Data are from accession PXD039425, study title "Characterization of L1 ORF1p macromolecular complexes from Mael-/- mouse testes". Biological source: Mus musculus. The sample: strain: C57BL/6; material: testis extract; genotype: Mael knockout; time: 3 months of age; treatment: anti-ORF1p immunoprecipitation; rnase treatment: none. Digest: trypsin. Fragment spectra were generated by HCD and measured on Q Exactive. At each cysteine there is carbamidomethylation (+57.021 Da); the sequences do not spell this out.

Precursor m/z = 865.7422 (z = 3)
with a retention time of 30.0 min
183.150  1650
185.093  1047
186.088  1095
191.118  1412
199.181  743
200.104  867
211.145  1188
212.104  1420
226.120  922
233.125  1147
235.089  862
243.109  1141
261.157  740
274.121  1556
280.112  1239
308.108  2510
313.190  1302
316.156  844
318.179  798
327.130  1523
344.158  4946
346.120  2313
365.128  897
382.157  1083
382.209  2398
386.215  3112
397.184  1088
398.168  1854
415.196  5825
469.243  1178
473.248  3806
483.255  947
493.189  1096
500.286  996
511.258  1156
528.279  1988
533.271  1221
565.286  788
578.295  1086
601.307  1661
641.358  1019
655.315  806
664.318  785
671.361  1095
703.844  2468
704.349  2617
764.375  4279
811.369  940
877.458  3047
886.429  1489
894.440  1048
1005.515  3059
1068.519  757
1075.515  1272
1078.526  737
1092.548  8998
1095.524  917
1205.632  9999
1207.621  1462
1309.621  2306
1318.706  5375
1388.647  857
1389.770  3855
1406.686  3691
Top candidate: FCGQLDSPLGNPPGSKEFMSQGNK
Conf.: 99%
Elemental formula: C111H171N31O37S2
Calculated monoisotopic mass: 2594.1894 Da
Intensity explained: 20%
Cleavages seen: 12 of 23
Precursor neutral mass: 2594.205 Da
Peak identities:
261.157  y2+
318.179  y3+
533.271  y5+
664.318  y6+
811.369  y7+
1068.519  y9+
1309.621  y12+
655.315  y12++
1406.686  y13+
703.844  y13++
894.440  y17++
308.108  b2+
365.128  b3+
493.189  b4+
397.184  y7-H2O++
280.112  a2+
704.349  y13++ 13C